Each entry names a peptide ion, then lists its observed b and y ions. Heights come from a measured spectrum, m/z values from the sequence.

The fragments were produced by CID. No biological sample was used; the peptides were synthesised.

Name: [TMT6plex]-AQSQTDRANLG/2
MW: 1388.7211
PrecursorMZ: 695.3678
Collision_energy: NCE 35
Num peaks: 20
301.207 23 b_1
429.266 25 b_2
508.770 20 b_7++
516.298 19 b_3
530.305 93 y_5
544.288 8 b_8++
545.268 1 y_10++
601.310 44 b_9++
644.357 92 b_4
645.331 49 y_6
657.852 53 b_10++
745.404 14 b_5
746.379 23 y_7
860.431 100 b_6
874.438 9 y_8
961.470 28 y_9
1016.532 2 b_7
1087.569 1 b_8
1089.528 21 y_10
1201.612 2 b_9

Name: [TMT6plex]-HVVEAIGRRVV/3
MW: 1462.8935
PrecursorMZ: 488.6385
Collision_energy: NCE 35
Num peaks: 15
283.187 7 b_3++
347.708 33 b_4++
367.229 27 b_1
373.256 7 y_3
383.226 40 b_5++
385.753 100 y_7++
439.768 27 b_6++
450.275 13 y_8++
466.298 47 b_2
468.279 7 b_7++
546.330 7 b_8++
549.343 27 y_10++
565.366 20 b_3
694.409 60 b_4
765.446 20 b_5

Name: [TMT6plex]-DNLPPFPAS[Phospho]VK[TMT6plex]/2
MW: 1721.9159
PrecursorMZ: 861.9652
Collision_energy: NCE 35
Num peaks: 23
345.197 15 b_1
376.276 40 y_1
459.240 27 b_2
475.344 19 y_2
527.780 16 y_7++
572.324 100 b_3
576.307 6 y_8++
642.343 6 y_3
669.377 9 b_4
689.870 9 y_10++
713.380 15 y_4
766.430 22 b_5
810.432 31 y_5
913.498 44 b_6
957.501 5 y_6
1010.551 1 b_7
1054.554 39 y_7
1081.588 5 b_8
1151.606 55 y_8
1248.586 7 b_9
1264.690 5 y_9
1347.655 8 b_10
1378.733 11 y_10

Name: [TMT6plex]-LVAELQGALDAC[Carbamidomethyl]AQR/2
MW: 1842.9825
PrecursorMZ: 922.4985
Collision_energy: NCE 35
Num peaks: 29
303.178 2 y_2
343.254 25 b_1
374.215 2 y_3
442.323 26 b_2
513.360 22 b_3
534.245 7 y_4
605.282 100 y_5
642.402 58 b_4
701.841 2 y_13++
720.309 15 y_6
751.375 1 y_14++
755.486 34 b_5
833.393 15 y_7
883.545 41 b_6
904.431 17 y_8
940.567 15 b_7
961.452 46 y_9
1011.604 23 b_8
1089.511 24 y_10
1124.688 15 b_9
1202.595 36 y_11
1239.715 62 b_10
1310.752 7 b_11
1331.637 17 y_12
1402.674 33 y_13
1470.782 3 b_12
1501.743 23 y_14
1541.819 2 b_13
1669.878 5 b_14

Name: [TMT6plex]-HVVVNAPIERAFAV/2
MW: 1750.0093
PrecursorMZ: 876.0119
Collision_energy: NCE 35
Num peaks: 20
367.229 50 b_1
466.298 60 b_2
563.330 25 y_5
565.366 50 b_3
664.434 45 b_4
672.901 40 b_10++
692.373 10 y_6
708.420 20 b_11++
778.477 35 b_5
781.954 65 b_12++
817.472 90 b_13++
849.514 50 b_6
902.509 50 y_8
973.547 30 y_9
1059.651 5 b_8
1087.589 60 y_10
1186.658 75 y_11
1188.694 15 b_9
1285.726 100 y_12
1384.795 60 y_13

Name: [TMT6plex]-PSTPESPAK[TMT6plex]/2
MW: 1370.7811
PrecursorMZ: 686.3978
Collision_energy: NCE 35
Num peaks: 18
376.276 23 y_1
414.255 21 b_2
429.250 1 y_6++
447.313 4 y_2
479.774 3 y_7++
515.303 49 b_3
523.290 1 y_8++
544.366 33 y_3
612.355 3 b_4
631.398 45 y_4
741.398 30 b_5
760.440 5 y_5
828.430 19 b_6
857.493 100 y_6
925.483 1 b_7
958.541 11 y_7
996.520 9 b_8
1045.573 5 y_8

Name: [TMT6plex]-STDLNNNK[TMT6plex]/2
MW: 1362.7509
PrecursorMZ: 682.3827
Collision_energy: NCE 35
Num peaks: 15
317.202 5 b_1
376.276 10 y_1
418.250 5 b_2
473.761 2 y_6++
490.319 12 y_2
533.277 100 b_3
604.362 18 y_3
646.361 16 b_4
718.405 14 y_4
760.404 10 b_5
831.489 91 y_5
874.447 7 b_6
946.516 11 y_6
988.490 9 b_7
1047.563 12 y_7

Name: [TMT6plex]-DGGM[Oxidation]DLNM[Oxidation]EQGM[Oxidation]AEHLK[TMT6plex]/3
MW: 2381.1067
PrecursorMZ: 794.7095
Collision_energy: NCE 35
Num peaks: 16
313.713 25 y_3++
345.197 25 b_1
376.276 75 y_1
489.360 75 y_2
626.419 100 y_3
721.302 75 b_5
755.461 50 y_4
774.871 75 y_11++
826.498 50 y_5
831.413 25 y_12++
834.386 50 b_6
947.384 50 b_15++
948.429 50 b_7
1003.926 50 b_16++
1030.555 25 y_7
1224.507 25 b_9

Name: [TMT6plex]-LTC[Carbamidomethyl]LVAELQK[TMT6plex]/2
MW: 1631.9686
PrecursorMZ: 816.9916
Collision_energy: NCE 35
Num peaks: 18
343.254 100 b_1
376.276 40 y_1
444.302 60 b_2
458.787 7 y_6++
504.334 27 y_2
604.333 27 b_3
617.418 50 y_3
645.868 3 y_9++
717.417 77 b_4
746.461 30 y_4
887.522 27 b_6
916.567 37 y_6
1016.565 40 b_7
1029.651 17 y_7
1129.649 20 b_8
1189.681 20 y_8
1257.707 23 b_9
1290.729 47 y_9